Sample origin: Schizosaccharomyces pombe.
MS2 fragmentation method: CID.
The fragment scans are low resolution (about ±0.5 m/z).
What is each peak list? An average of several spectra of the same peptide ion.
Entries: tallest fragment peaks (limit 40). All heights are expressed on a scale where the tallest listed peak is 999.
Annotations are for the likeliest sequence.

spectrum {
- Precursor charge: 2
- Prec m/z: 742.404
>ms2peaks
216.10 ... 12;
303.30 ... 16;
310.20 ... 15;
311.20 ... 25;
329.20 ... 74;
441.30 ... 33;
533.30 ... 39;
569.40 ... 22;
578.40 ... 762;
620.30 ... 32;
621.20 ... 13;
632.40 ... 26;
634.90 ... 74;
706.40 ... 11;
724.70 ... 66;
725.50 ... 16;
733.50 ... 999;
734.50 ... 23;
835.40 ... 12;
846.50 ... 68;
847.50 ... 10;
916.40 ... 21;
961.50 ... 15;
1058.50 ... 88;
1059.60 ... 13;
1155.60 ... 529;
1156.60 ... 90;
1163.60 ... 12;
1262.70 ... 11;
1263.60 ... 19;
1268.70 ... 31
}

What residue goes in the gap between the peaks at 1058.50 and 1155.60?
For a gap of 97.10, the match is proline (P), with residue mass 97.05.

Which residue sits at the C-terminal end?
The residue is lysine (K).

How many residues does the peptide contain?
14 residues in total.

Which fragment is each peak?
578.40	y11^2+
1155.60	y11
1156.60	y11 isotope
1058.50	y10
329.20	b3
634.90	y12^2+
846.50	y8
533.30	y5
620.30	b6-18
1268.70	y12
632.40	y6
311.20	b3-18
569.40	y11-18^2+
303.30	y3
1059.60	y10 isotope
835.40	b8-17
1163.60	b11-18
216.10	b2
1262.70	b12-18
847.50	y8 isotope

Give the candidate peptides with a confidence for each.
QSLPPDLTVTEVGK
Match probability: 0.99

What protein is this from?
Large ribosomal subunit protein eL38A (rpl3801, Q9USR7), residues 59 to 72.